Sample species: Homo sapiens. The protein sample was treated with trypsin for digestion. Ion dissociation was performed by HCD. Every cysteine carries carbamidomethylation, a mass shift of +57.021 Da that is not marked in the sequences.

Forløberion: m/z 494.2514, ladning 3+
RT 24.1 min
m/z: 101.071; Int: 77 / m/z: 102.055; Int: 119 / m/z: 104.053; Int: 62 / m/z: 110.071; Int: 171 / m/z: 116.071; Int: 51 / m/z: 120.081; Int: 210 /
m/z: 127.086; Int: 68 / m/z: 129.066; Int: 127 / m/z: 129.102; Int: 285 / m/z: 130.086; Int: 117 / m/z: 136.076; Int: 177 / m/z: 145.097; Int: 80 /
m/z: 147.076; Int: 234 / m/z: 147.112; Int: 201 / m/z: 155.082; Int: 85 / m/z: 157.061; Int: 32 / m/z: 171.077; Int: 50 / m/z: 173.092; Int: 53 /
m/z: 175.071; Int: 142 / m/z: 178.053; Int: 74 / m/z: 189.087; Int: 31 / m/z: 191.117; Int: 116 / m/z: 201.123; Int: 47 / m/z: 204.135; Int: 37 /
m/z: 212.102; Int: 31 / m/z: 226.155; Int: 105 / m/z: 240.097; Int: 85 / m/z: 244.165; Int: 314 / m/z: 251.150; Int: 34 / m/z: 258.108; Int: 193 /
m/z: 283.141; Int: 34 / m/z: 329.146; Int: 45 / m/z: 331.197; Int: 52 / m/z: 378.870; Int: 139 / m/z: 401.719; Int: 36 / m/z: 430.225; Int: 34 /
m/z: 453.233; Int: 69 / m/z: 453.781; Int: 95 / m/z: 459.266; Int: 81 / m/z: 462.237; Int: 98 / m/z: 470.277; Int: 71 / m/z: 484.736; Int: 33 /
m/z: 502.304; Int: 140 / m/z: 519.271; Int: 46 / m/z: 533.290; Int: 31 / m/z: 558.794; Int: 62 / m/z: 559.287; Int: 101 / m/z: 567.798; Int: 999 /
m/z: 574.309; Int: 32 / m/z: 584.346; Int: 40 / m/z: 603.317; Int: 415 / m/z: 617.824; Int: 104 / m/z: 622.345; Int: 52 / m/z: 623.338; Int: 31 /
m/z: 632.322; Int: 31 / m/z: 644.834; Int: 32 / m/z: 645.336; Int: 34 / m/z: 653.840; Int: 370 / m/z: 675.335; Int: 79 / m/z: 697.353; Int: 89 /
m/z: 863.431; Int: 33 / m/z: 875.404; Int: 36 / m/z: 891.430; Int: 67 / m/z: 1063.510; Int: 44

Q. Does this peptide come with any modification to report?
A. No modification to report.

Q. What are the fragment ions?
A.
  120.08 Imm-F
  129.10 y(1)-H2O
  130.09 y(1)-NH3
  145.10 internal-TA-CO
  147.08 a(2)
  147.11 y(1)
  155.08 internal-TA-H2O
  157.06 b(2)-H2O
  171.08 internal-ST-H2O
  173.09 internal-TA
  175.07 b(2)
  189.09 internal-ST
  226.16 y(2)-H2O
  244.17 y(2)
  258.11 b(3)-H2O
  329.15 b(4)-H2O
  331.20 y(3)
  519.27 y(9)++
  533.29 y(5)
  558.79 y(10)-H2O++
  559.29 y(10)-NH3++
  567.80 y(10)++
  603.32 y(11)++
  644.83 y(12)-H2O++
  645.34 y(12)-H2O++ iso1
  653.84 y(12)++
  697.35 y(13)++

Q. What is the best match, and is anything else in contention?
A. SSTAPSRNFTTSPK
ID confidence: 99%
Other candidates: none close